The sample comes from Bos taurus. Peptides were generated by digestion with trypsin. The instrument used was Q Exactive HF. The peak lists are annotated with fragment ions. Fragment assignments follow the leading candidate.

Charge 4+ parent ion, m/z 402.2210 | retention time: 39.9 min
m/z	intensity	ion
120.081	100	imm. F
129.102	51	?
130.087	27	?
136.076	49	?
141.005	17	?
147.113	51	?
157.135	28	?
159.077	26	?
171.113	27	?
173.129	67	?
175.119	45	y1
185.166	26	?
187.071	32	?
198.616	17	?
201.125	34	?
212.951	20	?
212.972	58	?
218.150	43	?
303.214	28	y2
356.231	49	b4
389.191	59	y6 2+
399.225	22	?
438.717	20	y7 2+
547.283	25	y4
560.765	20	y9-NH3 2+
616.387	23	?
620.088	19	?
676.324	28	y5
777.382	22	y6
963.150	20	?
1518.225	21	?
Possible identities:
1) KGVAINFVTEEDKR 99%
Formula: C70H116N20O23; Mass error: +1.7 ppm; Matched intensity: 37%; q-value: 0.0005; Protein match: Eukaryotic initiation factor 4A-II (EIF4A2, Q3SZ65); Organism: Bos taurus; Measured neutral mass: 1604.855 Da; Residues the ladder does not order: K1-A4, I5-F7, E11-D12